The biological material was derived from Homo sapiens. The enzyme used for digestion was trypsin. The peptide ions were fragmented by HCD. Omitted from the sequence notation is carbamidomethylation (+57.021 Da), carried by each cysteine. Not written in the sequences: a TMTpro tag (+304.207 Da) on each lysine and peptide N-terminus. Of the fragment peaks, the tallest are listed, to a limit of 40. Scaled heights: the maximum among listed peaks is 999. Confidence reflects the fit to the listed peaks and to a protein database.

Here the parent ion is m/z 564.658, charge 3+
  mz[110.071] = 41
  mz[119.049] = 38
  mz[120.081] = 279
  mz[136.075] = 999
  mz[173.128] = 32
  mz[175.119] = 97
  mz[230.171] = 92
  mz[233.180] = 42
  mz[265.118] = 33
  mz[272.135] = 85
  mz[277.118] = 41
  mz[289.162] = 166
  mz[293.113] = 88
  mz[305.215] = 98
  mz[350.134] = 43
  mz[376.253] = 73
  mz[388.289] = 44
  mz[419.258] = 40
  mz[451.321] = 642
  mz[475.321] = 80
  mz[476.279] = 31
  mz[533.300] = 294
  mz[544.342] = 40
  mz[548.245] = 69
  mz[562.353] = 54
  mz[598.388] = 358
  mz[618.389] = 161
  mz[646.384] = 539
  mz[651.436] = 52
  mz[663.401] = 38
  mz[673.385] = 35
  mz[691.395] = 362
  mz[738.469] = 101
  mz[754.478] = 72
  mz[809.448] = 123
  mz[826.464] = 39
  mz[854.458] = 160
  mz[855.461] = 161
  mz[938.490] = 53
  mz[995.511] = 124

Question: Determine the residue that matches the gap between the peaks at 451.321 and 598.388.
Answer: Observed difference: 147.067. Matching residue: phenylalanine (F). Residue mass: 147.068.

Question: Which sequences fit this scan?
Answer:
1) NGGIYEGVFK - near certain

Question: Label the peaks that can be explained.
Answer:
120.08 imm F
136.08 imm Y
265.12 internal YE-CO
293.11 internal YE
305.22 tag ion
350.13 internal YEG
419.26 b1
451.32 y1
476.28 b2
533.30 b3
598.39 y2
618.39 a4
646.38 b4
754.48 y4
809.45 b5
938.49 b6
995.51 b7